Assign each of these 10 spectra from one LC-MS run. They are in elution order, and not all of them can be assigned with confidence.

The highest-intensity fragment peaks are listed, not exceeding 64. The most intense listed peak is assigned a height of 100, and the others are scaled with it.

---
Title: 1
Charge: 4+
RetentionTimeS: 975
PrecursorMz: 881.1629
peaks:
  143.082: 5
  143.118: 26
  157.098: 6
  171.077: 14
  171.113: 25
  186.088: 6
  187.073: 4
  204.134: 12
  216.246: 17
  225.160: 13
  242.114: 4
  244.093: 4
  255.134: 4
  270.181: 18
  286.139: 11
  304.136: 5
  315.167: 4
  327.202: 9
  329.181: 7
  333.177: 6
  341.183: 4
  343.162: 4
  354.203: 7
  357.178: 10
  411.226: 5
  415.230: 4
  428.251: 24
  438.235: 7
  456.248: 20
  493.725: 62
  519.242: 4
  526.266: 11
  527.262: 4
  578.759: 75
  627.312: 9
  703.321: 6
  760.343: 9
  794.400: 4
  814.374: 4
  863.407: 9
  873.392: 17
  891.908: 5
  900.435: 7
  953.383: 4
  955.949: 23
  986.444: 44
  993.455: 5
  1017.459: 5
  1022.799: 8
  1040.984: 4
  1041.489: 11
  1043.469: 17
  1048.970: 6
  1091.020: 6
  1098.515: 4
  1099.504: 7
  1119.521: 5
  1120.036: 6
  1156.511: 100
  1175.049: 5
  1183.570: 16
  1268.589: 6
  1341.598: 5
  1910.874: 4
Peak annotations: none
Interpretation: no reliable match

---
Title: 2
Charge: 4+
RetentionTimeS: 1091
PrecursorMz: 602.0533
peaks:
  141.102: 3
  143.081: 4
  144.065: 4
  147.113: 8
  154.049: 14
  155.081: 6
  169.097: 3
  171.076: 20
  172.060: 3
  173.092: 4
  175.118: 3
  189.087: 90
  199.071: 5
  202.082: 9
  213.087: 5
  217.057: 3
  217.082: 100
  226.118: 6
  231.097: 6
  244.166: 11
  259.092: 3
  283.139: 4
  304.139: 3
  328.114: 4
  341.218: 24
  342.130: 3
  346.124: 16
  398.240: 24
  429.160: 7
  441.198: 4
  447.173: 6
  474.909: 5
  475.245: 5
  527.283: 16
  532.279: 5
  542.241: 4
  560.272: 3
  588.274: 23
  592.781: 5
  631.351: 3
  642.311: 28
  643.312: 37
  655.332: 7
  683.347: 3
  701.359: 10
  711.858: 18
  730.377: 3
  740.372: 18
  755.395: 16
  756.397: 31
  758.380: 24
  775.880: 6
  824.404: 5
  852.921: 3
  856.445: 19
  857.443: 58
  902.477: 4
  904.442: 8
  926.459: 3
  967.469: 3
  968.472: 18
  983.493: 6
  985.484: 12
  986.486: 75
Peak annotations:
- 758.38: b8
- 588.27: b6
- 740.37: y15 2+
- 711.86: y14 2+
- 701.36: b7
- 655.33: y13 2+
- 983.49: b11
- 775.88: y16 2+
- 824.40: y17 2+
- 475.25: y14 3+ iso1
- 474.91: y14 3+
- 175.12: y1
- 683.35: b7-H2O
- 926.46: b10
- 852.92: y18 2+
Interpretation: RGSTGEIGPAGP[Oxidation]P[Oxidation]GPP[Oxidation]GLRGNP[Oxidation]GSR
How sure: doubtful

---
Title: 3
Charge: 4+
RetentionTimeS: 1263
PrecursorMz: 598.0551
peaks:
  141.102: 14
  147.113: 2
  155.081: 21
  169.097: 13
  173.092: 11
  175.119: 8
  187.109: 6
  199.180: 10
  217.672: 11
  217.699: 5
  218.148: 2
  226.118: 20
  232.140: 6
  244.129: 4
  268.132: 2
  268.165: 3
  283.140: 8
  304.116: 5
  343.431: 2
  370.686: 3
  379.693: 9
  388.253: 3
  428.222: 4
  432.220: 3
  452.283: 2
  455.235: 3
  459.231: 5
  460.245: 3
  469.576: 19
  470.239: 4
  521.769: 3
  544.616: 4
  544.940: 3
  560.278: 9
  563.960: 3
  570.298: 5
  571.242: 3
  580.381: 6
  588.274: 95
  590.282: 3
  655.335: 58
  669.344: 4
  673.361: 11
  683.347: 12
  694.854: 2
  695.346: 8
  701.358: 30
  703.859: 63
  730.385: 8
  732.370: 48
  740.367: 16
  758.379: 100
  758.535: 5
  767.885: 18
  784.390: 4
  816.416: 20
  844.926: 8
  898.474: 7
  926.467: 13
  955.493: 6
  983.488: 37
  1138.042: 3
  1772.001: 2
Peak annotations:
- 758.38: b8
- 588.27: b6
- 703.86: y14 2+
- 655.34: y13 2+
- 732.37: y15 2+
- 983.49: b11
- 701.36: b7
- 155.08: internal-GP
- 226.12: internal-GPA
- 816.42: y17 2+
- 469.58: y14 3+
- 767.89: y16 2+
- 740.37: b8-H2O
- 141.10: internal-PA-CO
- 926.47: b10
- 169.10: internal-PA
- 683.35: b7-H2O
- 673.36: a7
- 560.28: a6
- 379.69: b8 2+
- 844.93: y18 2+
- 695.35: y14-NH3 2+
- 175.12: y1
- 730.39: a8
- 283.14: internal-GPAG
- 898.47: a10
- 955.49: a11
- 570.30: y11 2+
- 459.23: b5
- 544.62: y17 3+
- 428.22: b9 2+
- 571.24: b6-NH3
- 268.17: internal-IGP
- 432.22: y4
- 370.69: b8-H2O 2+
- 521.77: y10 2+
- 694.85: y14-H2O 2+
Interpretation: RGSTGEIGPAGPP[Oxidation]GPP[Oxidation]GLRGNP[Oxidation]GSR
How sure: leaning

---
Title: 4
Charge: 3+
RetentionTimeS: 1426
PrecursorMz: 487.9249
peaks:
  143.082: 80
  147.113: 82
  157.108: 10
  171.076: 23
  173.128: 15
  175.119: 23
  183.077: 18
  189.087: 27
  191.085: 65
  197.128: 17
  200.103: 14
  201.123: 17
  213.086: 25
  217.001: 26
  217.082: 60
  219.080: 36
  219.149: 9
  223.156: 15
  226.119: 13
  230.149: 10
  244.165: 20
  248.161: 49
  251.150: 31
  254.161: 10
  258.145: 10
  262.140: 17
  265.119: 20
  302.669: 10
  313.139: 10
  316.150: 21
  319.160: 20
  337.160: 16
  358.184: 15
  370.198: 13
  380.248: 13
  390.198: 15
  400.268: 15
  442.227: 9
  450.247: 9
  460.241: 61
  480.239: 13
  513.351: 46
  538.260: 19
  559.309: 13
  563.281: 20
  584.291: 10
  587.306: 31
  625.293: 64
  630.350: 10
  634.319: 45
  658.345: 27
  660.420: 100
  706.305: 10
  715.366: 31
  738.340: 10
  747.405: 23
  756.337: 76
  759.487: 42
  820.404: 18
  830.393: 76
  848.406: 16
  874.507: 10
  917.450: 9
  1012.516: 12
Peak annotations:
- 147.11: y1
- 634.32: y6
- 715.37: b6
- 587.31: b5
- 747.41: y7
- 563.28: y5
- 183.08: b2-NH3
- 337.16: b3
- 358.18: b6 2+
- 200.10: b2
- 559.31: a5
- 1012.52: y9
- 450.25: b4
Interpretation: AQHLHQLAAD[Dehydrated]TFK
How sure: tentative
Close rivals: AQHLHQLAADT[Dehydrated]FK [doubtful]
These differ only in where the modification sits.

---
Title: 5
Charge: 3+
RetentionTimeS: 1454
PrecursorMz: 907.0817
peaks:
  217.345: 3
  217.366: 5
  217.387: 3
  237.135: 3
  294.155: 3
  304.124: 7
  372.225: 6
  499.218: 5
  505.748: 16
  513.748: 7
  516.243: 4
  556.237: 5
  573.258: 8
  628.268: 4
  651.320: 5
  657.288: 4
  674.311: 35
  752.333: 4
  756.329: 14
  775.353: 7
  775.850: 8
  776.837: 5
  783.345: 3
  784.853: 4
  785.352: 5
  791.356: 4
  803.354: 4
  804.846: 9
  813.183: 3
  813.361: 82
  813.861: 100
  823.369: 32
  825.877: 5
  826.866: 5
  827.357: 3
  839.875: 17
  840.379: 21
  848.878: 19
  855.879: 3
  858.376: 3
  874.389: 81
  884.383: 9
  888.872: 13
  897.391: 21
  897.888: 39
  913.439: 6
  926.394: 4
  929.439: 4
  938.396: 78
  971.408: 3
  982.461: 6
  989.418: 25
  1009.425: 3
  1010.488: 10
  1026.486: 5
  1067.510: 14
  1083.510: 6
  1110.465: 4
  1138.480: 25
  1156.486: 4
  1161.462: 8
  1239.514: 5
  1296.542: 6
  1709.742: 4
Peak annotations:
- 505.75: y11 2+
- 756.33: b8
- 1067.51: y12
- 1010.49: y11
- 982.46: y22 2+
- 913.44: y10
- 372.23: y4
- 826.87: b18 2+
- 926.39: b10
- 1110.47: b25 2+
- 1709.74: b19
- 791.36: b17 2+
Interpretation: GAP[Oxidation]GDRGEP[Oxidation]GP[Oxidation]P[Oxidation]GPAGFAGPP[Oxidation]GADGQPGAK
How sure: doubtful
Close rivals: GAP[Oxidation]GDRGEP[Oxidation]GPP[Oxidation]GP[Oxidation]AGFAGPP[Oxidation]GADGQPGAK [doubtful]
These differ only in where the modification sits.

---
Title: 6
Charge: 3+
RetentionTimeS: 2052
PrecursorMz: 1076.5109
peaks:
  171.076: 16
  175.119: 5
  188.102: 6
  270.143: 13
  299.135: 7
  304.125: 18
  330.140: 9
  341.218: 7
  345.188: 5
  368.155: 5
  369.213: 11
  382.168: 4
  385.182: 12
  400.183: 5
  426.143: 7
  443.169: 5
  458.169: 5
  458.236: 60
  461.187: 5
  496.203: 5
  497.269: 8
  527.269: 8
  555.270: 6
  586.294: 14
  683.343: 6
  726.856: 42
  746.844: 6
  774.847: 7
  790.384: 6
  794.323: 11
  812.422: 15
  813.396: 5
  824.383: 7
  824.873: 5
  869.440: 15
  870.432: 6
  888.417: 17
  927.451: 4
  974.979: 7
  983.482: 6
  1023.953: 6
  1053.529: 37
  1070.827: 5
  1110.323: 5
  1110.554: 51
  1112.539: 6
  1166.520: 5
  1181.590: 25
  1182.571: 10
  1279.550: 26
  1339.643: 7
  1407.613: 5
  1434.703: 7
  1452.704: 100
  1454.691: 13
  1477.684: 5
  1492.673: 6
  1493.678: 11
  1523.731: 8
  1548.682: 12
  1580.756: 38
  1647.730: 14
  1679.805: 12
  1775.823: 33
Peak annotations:
- 1452.70: y16
- 458.24: y4
- 1110.55: y12
- 726.86: y16 2+
- 1580.76: y18
- 1053.53: y11
- 1775.82: b20
- 1279.55: b14
- 1181.59: y13
- 888.42: b20 2+
- 171.08: b2
- 869.44: y9
- 812.42: y8
- 1647.73: b18
- 270.14: internal-P[Oxidation]GV
- 1548.68: b17
- 1679.81: y19
- 369.21: internal-P[Oxidation]GVV
- 794.32: b9
- 497.27: internal-P[Oxidation]GVVGA
- 527.27: y11 2+
- 1523.73: y17
- 299.14: internal-GAP[Oxidation]G
- 824.38: b18 2+
- 974.98: y22 2+
- 1339.64: y15
- 774.85: b17 2+
- 1434.70: y16-H2O
- 1023.95: b23 2+
- 175.12: y1
- 1070.83: precursor-NH3 3+
- 400.18: internal-P[Oxidation]GTAG
Interpretation: GP[Oxidation]SGPP[Oxidation]GPDGNKGEP[Oxidation]GVVGAP[Oxidation]GTAGPSGPSGLPGER
How sure: doubtful
Close rivals: GPSGP[Oxidation]P[Oxidation]GPDGNKGEP[Oxidation]GVVGAP[Oxidation]GTAGPSGPSGLPGER [doubtful]; GPSGPP[Oxidation]GP[Oxidation]DGNKGEP[Oxidation]GVVGAP[Oxidation]GTAGPSGPSGLPGER [doubtful]
These differ only in where the modification sits.

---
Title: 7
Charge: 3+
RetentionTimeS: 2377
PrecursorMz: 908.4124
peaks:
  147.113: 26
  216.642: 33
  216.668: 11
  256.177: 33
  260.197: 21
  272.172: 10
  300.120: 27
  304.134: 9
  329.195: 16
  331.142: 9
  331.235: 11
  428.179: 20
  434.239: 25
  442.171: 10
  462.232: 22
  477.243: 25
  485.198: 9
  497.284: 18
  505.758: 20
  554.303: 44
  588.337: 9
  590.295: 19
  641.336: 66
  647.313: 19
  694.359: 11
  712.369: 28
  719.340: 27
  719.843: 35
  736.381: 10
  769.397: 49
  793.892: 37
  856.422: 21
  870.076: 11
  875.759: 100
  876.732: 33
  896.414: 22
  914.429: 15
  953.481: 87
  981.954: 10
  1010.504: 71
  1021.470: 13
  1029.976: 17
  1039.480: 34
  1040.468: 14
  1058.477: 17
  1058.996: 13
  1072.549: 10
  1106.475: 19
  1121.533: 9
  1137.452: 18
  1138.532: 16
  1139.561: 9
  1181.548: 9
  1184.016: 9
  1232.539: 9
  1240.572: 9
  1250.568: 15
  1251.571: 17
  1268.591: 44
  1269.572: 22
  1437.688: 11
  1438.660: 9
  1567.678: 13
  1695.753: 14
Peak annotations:
- 875.76: precursor-H3PO4 3+
- 793.89: y13 2+
- 719.84: b13-H3PO4 2+
- 1039.48: b10-H3PO4
- 256.18: b2
- 712.37: b7
- 147.11: y1
- 260.20: y2
- 1137.45: b10
- 331.24: y3
- 694.36: b7-H2O
- 736.38: y12 2+
- 588.34: y5
- 1438.66: b13-H3PO4
Interpretation: RVPSQGST[Phospho]EDDRQDENQIEQALK
How sure: tentative
Close rivals: RVPS[Phospho]QGSTEDDRQDENQIEQALK [doubtful]; RVPSQGS[Phospho]TEDDRQDENQIEQALK [doubtful]
These differ only in where the modification sits.

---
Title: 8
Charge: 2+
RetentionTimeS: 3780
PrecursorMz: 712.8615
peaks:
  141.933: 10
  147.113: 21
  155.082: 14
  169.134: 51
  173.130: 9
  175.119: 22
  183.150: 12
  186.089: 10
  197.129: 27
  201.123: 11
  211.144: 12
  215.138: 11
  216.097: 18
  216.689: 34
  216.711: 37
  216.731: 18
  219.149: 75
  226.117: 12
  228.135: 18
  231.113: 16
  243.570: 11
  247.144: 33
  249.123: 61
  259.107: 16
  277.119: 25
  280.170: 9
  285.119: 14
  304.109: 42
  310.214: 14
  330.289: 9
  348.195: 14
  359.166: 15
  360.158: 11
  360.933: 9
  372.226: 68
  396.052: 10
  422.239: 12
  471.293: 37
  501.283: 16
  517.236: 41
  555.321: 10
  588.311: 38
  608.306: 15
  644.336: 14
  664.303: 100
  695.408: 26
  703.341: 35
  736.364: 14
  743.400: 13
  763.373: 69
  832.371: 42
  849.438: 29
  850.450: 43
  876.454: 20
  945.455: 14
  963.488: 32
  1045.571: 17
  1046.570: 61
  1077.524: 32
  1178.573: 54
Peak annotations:
- 664.30: y6
- 219.15: a2
- 763.37: y7
- 1178.57: y11
- 517.24: y5
- 247.14: b2
- 1077.52: y10
- 963.49: y9
- 175.12: y1
- 876.45: y8
- 359.17: y3
- 348.20: b3
- 644.34: b6-H2O
- 743.40: b7-H2O
Interpretation: VFTNSLVFGTSD[Dehydrated]R
How sure: tentative
Close rivals: VFTNSLVFGTS[Dehydrated]DR [doubtful]; VFTNSLVFGT[Dehydrated]SDR [doubtful]
These differ only in where the modification sits.

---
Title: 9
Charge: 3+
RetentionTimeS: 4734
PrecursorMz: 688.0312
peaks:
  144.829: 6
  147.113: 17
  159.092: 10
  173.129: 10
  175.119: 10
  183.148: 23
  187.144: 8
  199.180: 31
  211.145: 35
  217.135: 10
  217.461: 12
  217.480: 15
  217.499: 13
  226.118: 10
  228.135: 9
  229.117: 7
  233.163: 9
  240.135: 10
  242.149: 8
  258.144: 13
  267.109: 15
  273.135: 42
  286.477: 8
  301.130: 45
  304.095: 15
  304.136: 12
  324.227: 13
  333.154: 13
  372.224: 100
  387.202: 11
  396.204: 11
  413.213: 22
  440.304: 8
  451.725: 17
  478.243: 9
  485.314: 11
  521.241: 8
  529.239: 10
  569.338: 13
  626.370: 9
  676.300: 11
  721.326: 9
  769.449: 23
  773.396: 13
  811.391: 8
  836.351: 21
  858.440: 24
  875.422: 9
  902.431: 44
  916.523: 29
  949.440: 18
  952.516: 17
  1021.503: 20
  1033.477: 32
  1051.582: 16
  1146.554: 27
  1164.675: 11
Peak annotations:
- 372.22: y4
- 902.43: b7
- 1033.48: b8
- 916.52: y9
- 1146.55: b9
- 769.45: y8
- 147.11: y1
- 451.73: b7 2+
- 773.40: b6
- 258.14: y3-NH3
- 333.15: internal-FGQ
- 569.34: b4
- 485.31: y5
- 387.20: b6 2+
- 226.12: internal-PGA
- 626.37: b5
- 440.30: b3
- 521.24: internal-EMIF
Interpretation: [Carbamidomethyl]-RLLEGM[Oxidation]EMIFGQVIPGAK
How sure: leaning

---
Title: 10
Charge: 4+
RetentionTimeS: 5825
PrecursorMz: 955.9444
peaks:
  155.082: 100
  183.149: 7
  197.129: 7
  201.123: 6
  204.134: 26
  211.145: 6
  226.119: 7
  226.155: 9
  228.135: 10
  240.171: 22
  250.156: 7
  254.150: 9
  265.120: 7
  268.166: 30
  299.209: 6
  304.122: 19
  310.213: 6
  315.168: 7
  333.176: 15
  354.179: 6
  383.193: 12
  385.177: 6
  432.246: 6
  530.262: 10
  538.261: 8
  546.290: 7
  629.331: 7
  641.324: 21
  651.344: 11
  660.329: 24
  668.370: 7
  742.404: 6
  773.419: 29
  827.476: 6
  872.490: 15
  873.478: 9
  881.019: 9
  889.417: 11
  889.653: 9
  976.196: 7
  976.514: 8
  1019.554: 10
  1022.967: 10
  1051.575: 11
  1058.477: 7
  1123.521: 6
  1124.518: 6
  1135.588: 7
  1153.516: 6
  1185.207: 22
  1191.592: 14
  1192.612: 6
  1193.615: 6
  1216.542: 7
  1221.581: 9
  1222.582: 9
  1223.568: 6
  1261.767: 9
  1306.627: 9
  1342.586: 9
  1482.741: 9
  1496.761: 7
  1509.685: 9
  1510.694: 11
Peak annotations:
- 155.08: b2
- 268.17: b3
- 773.42: y7
- 204.13: y2
- 660.33: y6
- 240.17: a3
- 1185.21: y32 3+
- 333.18: y3
- 872.49: y8
- 1191.59: y11
- 383.19: internal-PGVE
- 530.26: internal-PGVEF
- 228.14: internal-IN
- 1019.55: y9
- 1022.97: y18 2+
- 1306.63: y12
- 254.15: internal-PGV
- 183.15: internal-PL-CO
- 250.16: b3-H2O
- 226.12: internal-PQ
- 315.17: y3-H2O
- 546.29: y5
- 629.33: b12-H2O 2+
- 1058.48: y19 2+
- 354.18: internal-PQQ
- 432.25: y4
- 211.15: internal-PL
Interpretation: GPLPGVEFVLEHDGEEAPQQFSEDGDFVINNVEGK with a sodium ion in place of a proton (+21.982 Da) (unlocalised)
How sure: tentative

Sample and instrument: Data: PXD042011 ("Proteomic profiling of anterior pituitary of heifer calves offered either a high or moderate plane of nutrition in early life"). Source organism: Bos taurus. Conditions of this sample: material: anterior pituitary; time: 21 weeks of age. Protease for the digest: trypsin. Precursors were fragmented using HCD; instrument: Q Exactive HF.